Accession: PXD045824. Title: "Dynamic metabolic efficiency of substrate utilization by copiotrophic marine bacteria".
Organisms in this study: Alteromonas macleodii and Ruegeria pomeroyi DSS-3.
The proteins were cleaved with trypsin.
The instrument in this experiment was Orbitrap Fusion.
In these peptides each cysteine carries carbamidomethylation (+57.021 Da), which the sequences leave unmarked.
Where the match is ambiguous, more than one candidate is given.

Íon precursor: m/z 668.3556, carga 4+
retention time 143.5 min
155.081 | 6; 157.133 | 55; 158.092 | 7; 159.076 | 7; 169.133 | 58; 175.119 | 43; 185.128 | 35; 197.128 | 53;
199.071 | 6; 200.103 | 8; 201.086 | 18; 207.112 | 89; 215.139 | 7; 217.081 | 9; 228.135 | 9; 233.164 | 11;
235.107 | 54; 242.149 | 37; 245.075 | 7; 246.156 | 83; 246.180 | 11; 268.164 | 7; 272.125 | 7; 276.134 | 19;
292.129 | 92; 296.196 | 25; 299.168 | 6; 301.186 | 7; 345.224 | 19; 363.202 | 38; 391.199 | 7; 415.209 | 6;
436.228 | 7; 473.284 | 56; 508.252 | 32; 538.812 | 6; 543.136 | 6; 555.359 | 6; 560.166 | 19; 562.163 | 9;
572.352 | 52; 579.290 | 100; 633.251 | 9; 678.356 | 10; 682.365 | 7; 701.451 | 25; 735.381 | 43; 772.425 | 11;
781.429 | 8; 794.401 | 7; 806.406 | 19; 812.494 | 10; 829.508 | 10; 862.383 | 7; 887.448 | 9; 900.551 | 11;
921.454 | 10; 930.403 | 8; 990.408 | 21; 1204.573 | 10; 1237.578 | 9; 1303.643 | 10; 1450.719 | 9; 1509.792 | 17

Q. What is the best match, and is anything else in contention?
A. SFGVPVVVAINHFVTDTDAEVQAVR (confidence 0.90)

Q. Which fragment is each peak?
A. y1-NH3 = 158.092, y1 = 175.119, a2 = 207.112, b2 = 235.107, b3 = 292.129, internal VPV = 296.196, y3 = 345.224, a4 = 363.202, b4 = 391.199, internal AINH = 436.228, y4 = 473.284, y5 = 572.352, y7 = 772.425, y14^2+ = 794.401, y8 = 887.448, y11 = 1204.573, y12 = 1303.643, y13 = 1450.719
Probable co-eluting peptide: IDAM(ox)GEIDEIAQGLATIVK (3+), giving y2 = 246.180, b6 = 633.251, y7 = 701.451, y8 = 829.508, y9 = 900.551, b9 = 990.408